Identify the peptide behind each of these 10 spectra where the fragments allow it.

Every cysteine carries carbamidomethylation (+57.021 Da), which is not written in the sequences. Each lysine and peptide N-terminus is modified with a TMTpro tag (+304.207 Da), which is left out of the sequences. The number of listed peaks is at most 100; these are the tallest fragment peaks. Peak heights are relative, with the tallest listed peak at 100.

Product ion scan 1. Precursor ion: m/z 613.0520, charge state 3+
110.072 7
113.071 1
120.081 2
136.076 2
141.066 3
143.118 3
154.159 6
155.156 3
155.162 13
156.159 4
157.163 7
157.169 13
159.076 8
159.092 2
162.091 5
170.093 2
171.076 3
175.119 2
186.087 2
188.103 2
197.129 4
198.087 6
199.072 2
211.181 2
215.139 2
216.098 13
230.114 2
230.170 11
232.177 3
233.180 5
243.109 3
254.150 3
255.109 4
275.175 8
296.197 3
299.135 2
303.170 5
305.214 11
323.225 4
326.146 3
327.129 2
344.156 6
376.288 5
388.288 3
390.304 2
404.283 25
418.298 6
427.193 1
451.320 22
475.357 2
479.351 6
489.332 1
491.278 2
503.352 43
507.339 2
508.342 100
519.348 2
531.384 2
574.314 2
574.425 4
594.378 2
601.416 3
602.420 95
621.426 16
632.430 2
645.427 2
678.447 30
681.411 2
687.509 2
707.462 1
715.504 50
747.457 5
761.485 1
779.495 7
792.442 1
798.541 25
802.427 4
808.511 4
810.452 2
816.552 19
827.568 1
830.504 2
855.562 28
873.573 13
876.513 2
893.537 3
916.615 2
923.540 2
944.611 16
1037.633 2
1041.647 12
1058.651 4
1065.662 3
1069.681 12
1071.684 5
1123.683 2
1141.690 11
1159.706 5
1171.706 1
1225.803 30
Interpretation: VVVITGANTGIGK [secure, 99%]
Mods: only the fixed ones
Mass error: +0.6 ppm
Intensity explained: 70%
Observed mass: 1836.134 Da
Annotated peaks: y1 at 451.32 | y2 at 508.34 | y3 at 621.43 | y4 at 678.45 | y5 at 779.50 | y6 at 893.54 | b1 at 404.28 | b2 at 503.35 | b3 at 602.42 | b4 at 715.50 | b5 at 816.55 | b6 at 873.57 | b7 at 944.61 | b8 at 1058.65 | b9 at 1159.71 | y5-H2O at 761.49 | y6-NH3 at 876.51 | b5-H2O at 798.54 | b6-H2O at 855.56 | b9-H2O at 1141.69 | a1 at 376.29 | a2 at 475.36 | a3 at 574.43 | a4 at 687.51 | a7 at 916.62 | internal-TG-H2O at 141.07 | internal-TG at 159.08 | internal-AN at 186.09 | internal-NT-CO at 188.10 | internal-IT-H2O at 197.13 | internal-NT-H2O at 198.09 | internal-IT at 215.14 | internal-NT at 216.10 | internal-TGA at 230.11 | internal-GAN at 243.11 | internal-TGAN at 344.16 | whole tag at 305.21

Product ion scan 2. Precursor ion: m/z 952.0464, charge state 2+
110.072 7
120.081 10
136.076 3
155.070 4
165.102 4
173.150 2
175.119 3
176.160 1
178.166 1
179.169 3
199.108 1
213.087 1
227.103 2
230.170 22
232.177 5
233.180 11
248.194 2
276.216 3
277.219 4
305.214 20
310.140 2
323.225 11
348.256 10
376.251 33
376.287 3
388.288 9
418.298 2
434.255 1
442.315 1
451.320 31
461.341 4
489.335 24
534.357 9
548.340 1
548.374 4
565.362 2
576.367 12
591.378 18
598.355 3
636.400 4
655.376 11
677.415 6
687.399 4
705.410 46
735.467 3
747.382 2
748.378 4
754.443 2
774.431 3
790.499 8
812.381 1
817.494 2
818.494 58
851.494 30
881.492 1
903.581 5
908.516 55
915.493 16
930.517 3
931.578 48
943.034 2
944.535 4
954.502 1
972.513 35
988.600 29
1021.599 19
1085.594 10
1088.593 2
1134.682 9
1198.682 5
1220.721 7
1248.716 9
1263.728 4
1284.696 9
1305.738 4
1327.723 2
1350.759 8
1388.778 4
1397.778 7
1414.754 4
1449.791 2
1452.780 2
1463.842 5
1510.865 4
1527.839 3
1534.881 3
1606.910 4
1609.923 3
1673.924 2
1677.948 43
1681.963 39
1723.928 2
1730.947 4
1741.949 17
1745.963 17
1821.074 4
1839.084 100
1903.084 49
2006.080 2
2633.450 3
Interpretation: ALSELLGPYGM[+15.9949]K [secure, 99%]
Mods: oxidation on M11
Mass error: +0.0 ppm
Intensity explained: 62%
Observed mass: 1902.078 Da
Annotated peaks: y1 at 451.32 | y2 at 598.36 | y3 at 655.38 | y5 at 915.49 | y6 at 972.51 | y7 at 1085.59 | y8 at 1198.68 | y9 at 1327.72 | y10 at 1414.75 | y11 at 1527.84 | b1 at 376.25 | b2 at 489.34 | b3 at 576.37 | b4 at 705.41 | b5 at 818.49 | b6 at 931.58 | b7 at 988.60 | b9 at 1248.72 | b10 at 1305.74 | b11 at 1452.78 | y2-CH4SO at 534.36 | y3-CH4SO at 591.38 | y4-CH4SO at 754.44 | y5-CH4SO at 851.49 | y6-CH4SO at 908.52 | y7-CH4SO at 1021.60 | y8-CH4SO at 1134.68 | y9-CH4SO at 1263.73 | y10-CH4SO at 1350.76 | y11-CH4SO at 1463.84 | b4-H2O at 687.40 | b11-CH4SO at 1388.78 | a1 at 348.26 | a2 at 461.34 | a3 at 548.37 | a4 at 677.42 | a5 at 790.50 | a6 at 903.58 | a9 at 1220.72 | precursor-H2O 2+ at 943.03 | precursor at 1903.08 | immonium Y at 136.08 | whole tag at 305.21

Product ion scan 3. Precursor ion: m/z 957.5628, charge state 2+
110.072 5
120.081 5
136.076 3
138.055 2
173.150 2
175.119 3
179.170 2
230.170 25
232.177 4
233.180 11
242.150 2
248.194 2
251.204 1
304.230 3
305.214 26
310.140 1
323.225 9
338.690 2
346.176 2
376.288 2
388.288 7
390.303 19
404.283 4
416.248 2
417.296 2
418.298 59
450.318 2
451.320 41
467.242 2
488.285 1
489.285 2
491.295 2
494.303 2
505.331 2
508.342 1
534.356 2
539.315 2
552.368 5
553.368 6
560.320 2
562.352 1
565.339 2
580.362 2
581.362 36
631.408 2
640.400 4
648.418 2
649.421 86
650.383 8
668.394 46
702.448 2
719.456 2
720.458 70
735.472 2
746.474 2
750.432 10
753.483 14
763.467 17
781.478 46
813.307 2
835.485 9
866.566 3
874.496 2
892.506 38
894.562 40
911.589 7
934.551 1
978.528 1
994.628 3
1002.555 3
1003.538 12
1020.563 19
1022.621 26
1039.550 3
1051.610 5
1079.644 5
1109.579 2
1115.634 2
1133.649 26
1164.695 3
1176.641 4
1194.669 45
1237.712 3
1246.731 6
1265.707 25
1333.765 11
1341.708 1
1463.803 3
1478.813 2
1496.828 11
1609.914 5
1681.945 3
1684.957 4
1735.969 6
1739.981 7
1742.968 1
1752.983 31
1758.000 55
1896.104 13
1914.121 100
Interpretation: LYSILQGDAPTK [secure, 99%]
Mods: only the fixed ones
Mass error: -0.5 ppm
Intensity explained: 75%
Observed mass: 1913.111 Da
Annotated peaks: y1 at 451.32 | y2 at 552.37 | y3 at 649.42 | y4 at 720.46 | y5 at 835.49 | y6 at 892.51 | y7 at 1020.56 | y8 at 1133.65 | y9 at 1246.73 | y10 at 1333.77 | y11 at 1496.83 | b1 at 418.30 | b2 at 581.36 | b3 at 668.39 | b4 at 781.48 | b5 at 894.56 | b6 at 1022.62 | b7 at 1079.64 | b8 at 1194.67 | b9 at 1265.71 | b11 at 1463.80 | y2-H2O at 534.36 | y3-H2O at 631.41 | y4-H2O at 702.45 | y6-H2O at 874.50 | y7-H2O at 1002.56 | y7-NH3 at 1003.54 | y8-H2O at 1115.63 | y11-H2O at 1478.81 | b3-H2O at 650.38 | b4-H2O at 763.47 | a1 at 390.30 | a2 at 553.37 | a3 at 640.40 | a4 at 753.48 | a5 at 866.57 | a6 at 994.63 | a9 at 1237.71 | precursor at 1914.12 | internal-LQ at 242.15 | immonium Y at 136.08 | whole tag at 305.21

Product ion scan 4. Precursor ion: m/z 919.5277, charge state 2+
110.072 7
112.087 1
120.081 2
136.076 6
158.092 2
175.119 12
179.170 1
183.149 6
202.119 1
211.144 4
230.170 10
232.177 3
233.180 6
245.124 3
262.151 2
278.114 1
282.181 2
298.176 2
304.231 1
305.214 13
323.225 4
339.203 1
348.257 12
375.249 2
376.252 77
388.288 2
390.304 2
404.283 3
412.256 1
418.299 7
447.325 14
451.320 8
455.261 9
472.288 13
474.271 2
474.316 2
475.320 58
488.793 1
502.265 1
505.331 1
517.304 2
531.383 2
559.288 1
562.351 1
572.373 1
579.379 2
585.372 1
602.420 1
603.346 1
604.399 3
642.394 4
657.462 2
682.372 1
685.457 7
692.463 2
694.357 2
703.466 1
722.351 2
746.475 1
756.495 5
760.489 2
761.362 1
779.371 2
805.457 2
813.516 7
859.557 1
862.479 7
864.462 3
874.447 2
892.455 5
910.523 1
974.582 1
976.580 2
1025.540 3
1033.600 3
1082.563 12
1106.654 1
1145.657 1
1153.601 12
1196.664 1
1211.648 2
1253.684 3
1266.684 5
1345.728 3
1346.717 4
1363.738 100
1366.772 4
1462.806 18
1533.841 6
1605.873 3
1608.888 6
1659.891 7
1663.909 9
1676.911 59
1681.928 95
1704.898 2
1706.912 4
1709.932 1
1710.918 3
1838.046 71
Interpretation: AVPLAGYGYGLPISR [secure, 99%]
Mods: only the fixed ones
Mass error: -0.8 ppm
Intensity explained: 63%
Observed mass: 1837.041 Da
Annotated peaks: y1 at 175.12 | y2 at 262.15 | y4 at 472.29 | y5 at 585.37 | y6 at 642.39 | y7 at 805.46 | y8 at 862.48 | y9 at 1025.54 | y10 at 1082.56 | y11 at 1153.60 | y12 at 1266.68 | y13 at 1363.74 | y13 2+ at 682.37 | y14 at 1462.81 | b1 at 376.25 | b2 at 475.32 | b3 at 572.37 | b4 at 685.46 | b5 at 756.50 | b6 at 813.52 | b7 at 976.58 | b8 at 1033.60 | b9 at 1196.66 | b10 at 1253.68 | b11 at 1366.77 | y1-NH3 at 158.09 | y2-NH3 at 245.12 | y4-NH3 at 455.26 | y13-H2O at 1345.73 | y13-NH3 at 1346.72 | a1 at 348.26 | a2 at 447.33 | a4 at 657.46 | precursor-H2O 2+ at 910.52 | precursor at 1838.05 | internal-PL-CO at 183.15 | internal-PL at 211.14 | internal-GYG at 278.11 | internal-PLA at 282.18 | internal-PIS at 298.18 | internal-PLAG at 339.20 | internal-PLAGY at 502.27 | internal-PLAGYG at 559.29 | immonium R-NH3 at 112.09 | immonium Y at 136.08 | whole tag at 305.21

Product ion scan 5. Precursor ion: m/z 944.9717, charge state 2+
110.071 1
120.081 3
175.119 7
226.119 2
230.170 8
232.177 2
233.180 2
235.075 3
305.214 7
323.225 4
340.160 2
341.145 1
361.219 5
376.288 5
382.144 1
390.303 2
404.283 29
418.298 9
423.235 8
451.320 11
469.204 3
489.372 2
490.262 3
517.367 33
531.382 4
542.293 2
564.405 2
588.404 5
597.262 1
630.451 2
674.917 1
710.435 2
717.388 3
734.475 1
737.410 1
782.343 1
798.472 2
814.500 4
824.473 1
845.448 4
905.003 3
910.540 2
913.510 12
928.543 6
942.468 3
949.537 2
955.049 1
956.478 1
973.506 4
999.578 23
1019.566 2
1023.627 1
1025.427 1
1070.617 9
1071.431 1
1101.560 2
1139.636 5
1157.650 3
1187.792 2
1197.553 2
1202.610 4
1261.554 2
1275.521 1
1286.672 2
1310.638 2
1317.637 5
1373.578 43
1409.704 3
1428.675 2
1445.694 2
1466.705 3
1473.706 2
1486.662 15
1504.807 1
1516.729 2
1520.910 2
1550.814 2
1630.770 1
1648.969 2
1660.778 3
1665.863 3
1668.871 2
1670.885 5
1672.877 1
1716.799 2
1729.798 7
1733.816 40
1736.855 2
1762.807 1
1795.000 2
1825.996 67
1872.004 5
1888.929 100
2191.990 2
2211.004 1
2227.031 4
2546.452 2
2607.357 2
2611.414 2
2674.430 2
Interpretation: VIPGFMCQGGDFTR [secure, 99%]
Mods: only the fixed ones
Mass error: -0.4 ppm
Intensity explained: 32%
Observed mass: 1887.929 Da
Annotated peaks: y1 at 175.12 | y3 at 423.24 | y9 at 1071.43 | y11 at 1275.52 | b1 at 404.28 | b2 at 517.37 | b11 at 1466.71 | a1 at 376.29 | a2 at 489.37 | precursor at 1888.93 | immonium F at 120.08 | whole tag at 305.21

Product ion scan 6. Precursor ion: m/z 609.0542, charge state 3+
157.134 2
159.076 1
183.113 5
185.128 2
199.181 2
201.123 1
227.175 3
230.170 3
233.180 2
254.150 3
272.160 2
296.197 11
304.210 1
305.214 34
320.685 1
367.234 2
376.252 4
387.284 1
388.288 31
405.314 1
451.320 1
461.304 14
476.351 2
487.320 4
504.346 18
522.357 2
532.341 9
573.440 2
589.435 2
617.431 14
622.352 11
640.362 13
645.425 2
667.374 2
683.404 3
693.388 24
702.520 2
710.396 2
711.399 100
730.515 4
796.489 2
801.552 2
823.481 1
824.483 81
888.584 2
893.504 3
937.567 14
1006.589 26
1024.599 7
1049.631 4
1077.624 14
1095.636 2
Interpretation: M[+15.9949]AVAIISILAAK [probable, 90%]
Mods: oxidation on M1
Mass error: +0.2 ppm
Intensity explained: 24%
Observed mass: 1824.141 Da
Annotated peaks: y1 at 451.32 | y2 at 522.36 | b3 at 622.35 | b4 at 693.39 | b7 at 1006.59 | y2-H2O at 504.35 | y6-H2O at 888.58 | whole tag at 305.21

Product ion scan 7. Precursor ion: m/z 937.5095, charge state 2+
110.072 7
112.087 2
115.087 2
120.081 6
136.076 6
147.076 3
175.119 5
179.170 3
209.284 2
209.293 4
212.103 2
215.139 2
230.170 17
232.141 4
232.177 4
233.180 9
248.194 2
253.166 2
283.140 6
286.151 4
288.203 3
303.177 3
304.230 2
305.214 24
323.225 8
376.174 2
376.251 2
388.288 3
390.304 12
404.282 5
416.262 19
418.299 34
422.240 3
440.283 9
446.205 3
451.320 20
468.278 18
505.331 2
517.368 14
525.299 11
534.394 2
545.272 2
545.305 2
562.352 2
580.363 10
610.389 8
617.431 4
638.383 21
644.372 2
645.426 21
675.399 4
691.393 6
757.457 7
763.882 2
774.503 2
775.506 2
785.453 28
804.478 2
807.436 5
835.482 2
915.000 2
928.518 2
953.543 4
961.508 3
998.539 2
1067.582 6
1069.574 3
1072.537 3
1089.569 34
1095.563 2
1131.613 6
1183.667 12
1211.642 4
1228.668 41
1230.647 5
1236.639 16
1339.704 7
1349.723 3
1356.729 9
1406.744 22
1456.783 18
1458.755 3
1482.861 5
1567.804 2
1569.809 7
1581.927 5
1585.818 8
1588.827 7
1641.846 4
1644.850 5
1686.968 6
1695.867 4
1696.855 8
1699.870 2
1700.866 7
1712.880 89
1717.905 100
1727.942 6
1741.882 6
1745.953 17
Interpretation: YGLFPANYVELRQ [secure, 99%]
Mods: only the fixed ones
Mass error: -0.8 ppm
Intensity explained: 32%
Observed mass: 1873.004 Da
Annotated peaks: y1 at 147.08 | y2 at 303.18 | y3 at 416.26 | y4 at 545.31 | y5 at 644.37 | y6 at 807.44 | y9 at 1089.57 | y10 at 1236.64 | y11 at 1349.72 | y12 at 1406.74 | b1 at 468.28 | b2 at 525.30 | b3 at 638.38 | b4 at 785.45 | b6 at 953.54 | b7 at 1067.58 | b8 at 1230.65 | b10 at 1458.76 | b12 at 1727.94 | y2-NH3 at 286.15 | y9-NH3 at 1072.54 | a1 at 440.28 | a3 at 610.39 | a4 at 757.46 | internal-PAN at 283.14 | internal-PANY at 446.21 | internal-PANYV at 545.27 | immonium R-NH3 at 112.09 | immonium F at 120.08 | immonium Y at 136.08 | whole tag at 305.21

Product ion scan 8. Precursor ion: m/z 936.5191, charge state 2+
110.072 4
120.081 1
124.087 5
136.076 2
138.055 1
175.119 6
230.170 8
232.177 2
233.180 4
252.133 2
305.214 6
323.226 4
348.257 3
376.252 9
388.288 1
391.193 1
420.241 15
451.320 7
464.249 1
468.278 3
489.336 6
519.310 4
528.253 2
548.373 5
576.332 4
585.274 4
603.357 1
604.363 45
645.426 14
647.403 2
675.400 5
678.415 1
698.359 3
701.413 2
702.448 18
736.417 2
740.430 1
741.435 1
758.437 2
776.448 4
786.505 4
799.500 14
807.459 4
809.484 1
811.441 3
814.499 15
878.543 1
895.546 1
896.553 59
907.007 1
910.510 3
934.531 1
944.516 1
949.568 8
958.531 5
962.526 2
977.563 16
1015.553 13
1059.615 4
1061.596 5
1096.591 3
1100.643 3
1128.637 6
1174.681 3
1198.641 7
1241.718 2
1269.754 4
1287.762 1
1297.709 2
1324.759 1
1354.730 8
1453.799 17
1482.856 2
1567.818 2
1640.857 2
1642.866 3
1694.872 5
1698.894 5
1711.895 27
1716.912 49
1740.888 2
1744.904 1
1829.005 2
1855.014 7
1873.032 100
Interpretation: DVGVTWVILGHSER [probable, 90%]
Mods: only the fixed ones
Mass error: +0.6 ppm
Intensity explained: 14%
Observed mass: 1871.024 Da
Annotated peaks: y1 at 175.12 | y3 at 391.19 | y4 at 528.25 | y5 at 585.27 | y6 at 698.36 | y7 at 811.44 | y8 at 910.51 | y9 at 1096.59 | b1 at 420.24 | b2 at 519.31 | b3 at 576.33 | b4 at 675.40 | b5 at 776.45 | b6 at 962.53 | b7 at 1061.60 | b8 at 1174.68 | b9 at 1287.76 | b5-H2O at 758.44 | b6-H2O at 944.52 | b9-H2O at 1269.75 | a4 at 647.40 | a6 at 934.53 | immonium H at 110.07 | whole tag at 305.21

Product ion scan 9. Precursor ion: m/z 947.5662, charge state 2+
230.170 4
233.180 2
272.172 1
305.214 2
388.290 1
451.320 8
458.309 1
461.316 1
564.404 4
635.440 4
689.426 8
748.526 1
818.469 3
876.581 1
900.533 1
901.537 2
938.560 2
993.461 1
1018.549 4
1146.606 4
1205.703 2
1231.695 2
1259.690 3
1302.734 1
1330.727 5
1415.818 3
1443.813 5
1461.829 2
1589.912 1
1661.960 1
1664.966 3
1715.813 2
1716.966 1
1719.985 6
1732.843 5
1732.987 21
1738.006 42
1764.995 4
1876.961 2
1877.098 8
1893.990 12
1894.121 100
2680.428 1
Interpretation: RLDEAEQIALK [uncertain, 50%]; or RLDEAEQLALK [uncertain, 50%]
The I/L forms fit the peaks equally well.
Observed mass: 1893.118 Da
Annotated peaks, taking the likeliest candidate: y1 at 451.32 | y2 at 564.40 | y3 at 635.44 | y4 at 748.53 | y5 at 876.58 | y8 at 1205.70 | b1 at 461.32 | b3 at 689.43 | b4 at 818.47 | b6 at 1018.55 | b7 at 1146.61 | b8 at 1259.69 | b9 at 1330.73 | b10 at 1443.81 | y10-H2O at 1415.82 | a8 at 1231.70 | a9 at 1302.73 | precursor-H2O 2+ at 938.56 | precursor at 1894.12 | whole tag at 305.21

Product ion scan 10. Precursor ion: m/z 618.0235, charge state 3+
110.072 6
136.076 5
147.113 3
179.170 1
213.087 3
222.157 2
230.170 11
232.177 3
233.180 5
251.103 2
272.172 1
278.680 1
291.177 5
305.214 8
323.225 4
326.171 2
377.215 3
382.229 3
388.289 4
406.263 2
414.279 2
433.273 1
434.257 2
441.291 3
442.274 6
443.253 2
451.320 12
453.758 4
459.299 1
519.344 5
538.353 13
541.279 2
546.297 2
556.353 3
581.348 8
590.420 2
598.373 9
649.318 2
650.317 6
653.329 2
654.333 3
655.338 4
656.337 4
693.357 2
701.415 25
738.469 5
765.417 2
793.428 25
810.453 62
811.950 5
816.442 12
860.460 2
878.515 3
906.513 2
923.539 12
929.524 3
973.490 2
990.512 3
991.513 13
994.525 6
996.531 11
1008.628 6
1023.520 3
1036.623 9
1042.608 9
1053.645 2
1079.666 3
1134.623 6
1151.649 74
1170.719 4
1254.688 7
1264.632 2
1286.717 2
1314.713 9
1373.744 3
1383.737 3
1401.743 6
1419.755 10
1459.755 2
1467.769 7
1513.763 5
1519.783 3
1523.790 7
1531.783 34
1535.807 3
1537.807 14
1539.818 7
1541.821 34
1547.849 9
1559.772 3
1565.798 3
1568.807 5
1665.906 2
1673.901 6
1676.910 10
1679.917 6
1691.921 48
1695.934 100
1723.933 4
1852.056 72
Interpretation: HRPDLIDYSK [secure, 99%]
Mods: only the fixed ones
Mass error: -0.7 ppm
Intensity explained: 47%
Observed mass: 1851.049 Da
Annotated peaks: y1 at 451.32 | y2 at 538.35 | y3 at 701.42 | y4 at 816.44 | y5 at 929.52 | y6 at 1042.61 | y8 at 1254.69 | b1 at 442.27 | b2 at 598.37 | b4 at 810.45 | b5 at 923.54 | b6 at 1036.62 | b7 at 1151.65 | b8 at 1314.71 | b9 at 1401.74 | b2-NH3 at 581.35 | b2-NH3 2+ at 291.18 | b4-NH3 at 793.43 | b5-NH3 at 906.51 | b5-NH3 2+ at 453.76 | b7-NH3 at 1134.62 | b9-H2O at 1383.74 | a1 at 414.28 | a6 at 1008.63 | a8 at 1286.72 | a9 at 1373.74 | precursor at 1852.06 | internal-PDL at 326.17 | immonium H at 110.07 | immonium Y at 136.08 | whole tag at 305.21

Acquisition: Source species: Python bivittatus. The peptides result from digestion with trypsin. Acquisition was done on Q Exactive HF-X. Fragment m/z values are singly charged equivalents where a charge could be assigned, and as recorded otherwise.